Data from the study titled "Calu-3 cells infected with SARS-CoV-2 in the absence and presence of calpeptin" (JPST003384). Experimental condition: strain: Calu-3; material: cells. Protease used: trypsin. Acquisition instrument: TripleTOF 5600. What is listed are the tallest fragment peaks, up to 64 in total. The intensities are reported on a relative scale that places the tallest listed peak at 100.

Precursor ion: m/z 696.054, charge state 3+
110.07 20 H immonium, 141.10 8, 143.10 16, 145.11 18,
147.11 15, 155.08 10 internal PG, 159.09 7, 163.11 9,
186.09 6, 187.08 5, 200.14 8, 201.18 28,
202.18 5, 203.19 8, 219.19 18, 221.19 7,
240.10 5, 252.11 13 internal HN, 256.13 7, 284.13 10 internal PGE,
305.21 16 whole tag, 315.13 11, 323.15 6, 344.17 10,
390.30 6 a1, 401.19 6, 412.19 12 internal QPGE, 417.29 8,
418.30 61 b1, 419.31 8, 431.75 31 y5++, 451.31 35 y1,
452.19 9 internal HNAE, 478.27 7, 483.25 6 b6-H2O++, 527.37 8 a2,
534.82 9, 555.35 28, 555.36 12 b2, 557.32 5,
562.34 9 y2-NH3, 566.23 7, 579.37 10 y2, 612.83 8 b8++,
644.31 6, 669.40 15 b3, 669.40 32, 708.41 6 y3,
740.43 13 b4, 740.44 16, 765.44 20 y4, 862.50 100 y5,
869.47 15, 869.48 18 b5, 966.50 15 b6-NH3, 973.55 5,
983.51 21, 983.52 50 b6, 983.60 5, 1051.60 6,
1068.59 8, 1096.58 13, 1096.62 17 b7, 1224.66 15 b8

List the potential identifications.
  (itraq8)-IHNAENIQPGEQK(itraq8) - near certain, 99%

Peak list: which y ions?
y1, y2, y3, y4 and y5.

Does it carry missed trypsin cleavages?
It has none.

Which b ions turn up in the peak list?
b1, b2, b3, b4, b5, b6, b7 and b8.